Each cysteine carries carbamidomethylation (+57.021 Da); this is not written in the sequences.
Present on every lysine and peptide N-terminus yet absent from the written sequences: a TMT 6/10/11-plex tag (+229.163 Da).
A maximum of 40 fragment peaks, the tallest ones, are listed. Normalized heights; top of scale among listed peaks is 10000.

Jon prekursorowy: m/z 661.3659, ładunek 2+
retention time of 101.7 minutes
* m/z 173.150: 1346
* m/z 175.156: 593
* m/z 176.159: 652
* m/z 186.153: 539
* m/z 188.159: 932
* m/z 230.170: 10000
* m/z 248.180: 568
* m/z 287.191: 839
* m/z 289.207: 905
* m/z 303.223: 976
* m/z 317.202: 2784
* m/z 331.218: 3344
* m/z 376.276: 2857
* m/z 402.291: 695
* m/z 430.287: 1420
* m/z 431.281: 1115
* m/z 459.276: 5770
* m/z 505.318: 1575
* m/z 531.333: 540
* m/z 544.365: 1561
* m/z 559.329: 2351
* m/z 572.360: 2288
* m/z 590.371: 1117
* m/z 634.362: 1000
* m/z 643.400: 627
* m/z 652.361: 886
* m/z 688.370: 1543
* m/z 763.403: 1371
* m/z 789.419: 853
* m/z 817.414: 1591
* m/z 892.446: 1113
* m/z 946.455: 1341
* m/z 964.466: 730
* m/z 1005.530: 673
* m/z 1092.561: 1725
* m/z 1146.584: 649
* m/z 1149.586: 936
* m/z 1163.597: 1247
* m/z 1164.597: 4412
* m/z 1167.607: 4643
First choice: SLEEEEK 75%; else SIEEEEK 25%
Neutral mass: 1320.717 Da
Peak assignments under the best match:
* m/z 173.150: 1346 ?
* m/z 175.156: 593 ?
* m/z 176.159: 652 ?
* m/z 186.153: 539 ?
* m/z 188.159: 932 ?
* m/z 230.170: 10000 intact tag
* m/z 248.180: 568 ?
* m/z 287.191: 839 ?
* m/z 289.207: 905 a1
* m/z 303.223: 976 ?
* m/z 317.202: 2784 b1
* m/z 331.218: 3344 ?
* m/z 376.276: 2857 y1
* m/z 402.291: 695 a2
* m/z 430.287: 1420 b2
* m/z 431.281: 1115 ?
* m/z 459.276: 5770 ?
* m/z 505.318: 1575 y2
* m/z 531.333: 540 a3
* m/z 544.365: 1561 ?
* m/z 559.329: 2351 b3
* m/z 572.360: 2288 ?
* m/z 590.371: 1117 ?
* m/z 634.362: 1000 y3
* m/z 643.400: 627 ?
* m/z 652.361: 886 p-H2O 2+
* m/z 688.370: 1543 b4
* m/z 763.403: 1371 y4
* m/z 789.419: 853 a5
* m/z 817.414: 1591 b5
* m/z 892.446: 1113 y5
* m/z 946.455: 1341 b6
* m/z 964.466: 730 ?
* m/z 1005.530: 673 y6
* m/z 1092.561: 1725 ?
* m/z 1146.584: 649 ?
* m/z 1149.586: 936 ?
* m/z 1163.597: 1247 ?
* m/z 1164.597: 4412 ?
* m/z 1167.607: 4643 ?

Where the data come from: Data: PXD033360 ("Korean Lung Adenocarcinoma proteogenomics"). The biological material was derived from Homo sapiens. Sample conditions: material: lung tissue; clinical group: never-smoker lung adenocarcinoma without EGFR or ALK alteration; extract: tryptic peptides, high-pH reversed-phase fraction, global proteome; fraction: 9. Peptides were generated by digestion with trypsin. The instrument was Q Exactive, and the fragmentation method was HCD.